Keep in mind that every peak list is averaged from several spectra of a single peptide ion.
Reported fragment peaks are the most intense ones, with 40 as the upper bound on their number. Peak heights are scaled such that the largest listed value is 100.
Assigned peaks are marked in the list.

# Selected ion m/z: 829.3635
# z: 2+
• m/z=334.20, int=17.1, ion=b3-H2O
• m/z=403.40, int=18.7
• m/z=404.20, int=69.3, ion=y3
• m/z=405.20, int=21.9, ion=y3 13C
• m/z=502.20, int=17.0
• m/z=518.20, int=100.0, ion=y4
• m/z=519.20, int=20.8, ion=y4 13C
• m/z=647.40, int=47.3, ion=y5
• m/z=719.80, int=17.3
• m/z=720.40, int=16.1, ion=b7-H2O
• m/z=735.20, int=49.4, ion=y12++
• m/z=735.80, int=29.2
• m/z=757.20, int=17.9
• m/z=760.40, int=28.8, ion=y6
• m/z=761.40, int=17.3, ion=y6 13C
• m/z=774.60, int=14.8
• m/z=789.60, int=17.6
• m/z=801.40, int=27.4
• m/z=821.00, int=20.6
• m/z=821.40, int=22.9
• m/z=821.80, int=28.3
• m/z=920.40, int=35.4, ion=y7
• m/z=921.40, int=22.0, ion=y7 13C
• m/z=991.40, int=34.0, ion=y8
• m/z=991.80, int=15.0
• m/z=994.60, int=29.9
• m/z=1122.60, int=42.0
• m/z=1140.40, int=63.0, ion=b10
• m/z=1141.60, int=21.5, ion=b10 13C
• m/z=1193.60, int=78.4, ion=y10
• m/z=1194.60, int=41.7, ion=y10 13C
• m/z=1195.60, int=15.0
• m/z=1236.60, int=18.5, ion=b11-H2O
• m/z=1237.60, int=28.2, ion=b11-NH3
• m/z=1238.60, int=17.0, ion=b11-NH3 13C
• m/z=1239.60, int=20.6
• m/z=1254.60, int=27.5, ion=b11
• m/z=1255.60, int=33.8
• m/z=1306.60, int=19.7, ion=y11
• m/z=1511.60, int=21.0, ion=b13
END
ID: TSYISDAC[Carbamidomethyl]LENPC[Carbamidomethyl]K
Chance of being right: 99%
PTMs: carbamidomethylation on C8 and carbamidomethylation on C13; Backbone bonds with an ion: 10 of 13; Order taken from the database: T1-S2, S5-D6, P12-C13

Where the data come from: Sample species: Danio rerio. Fragmentation mode: CID. Expect fragment mass errors of up to 0.5 m/z.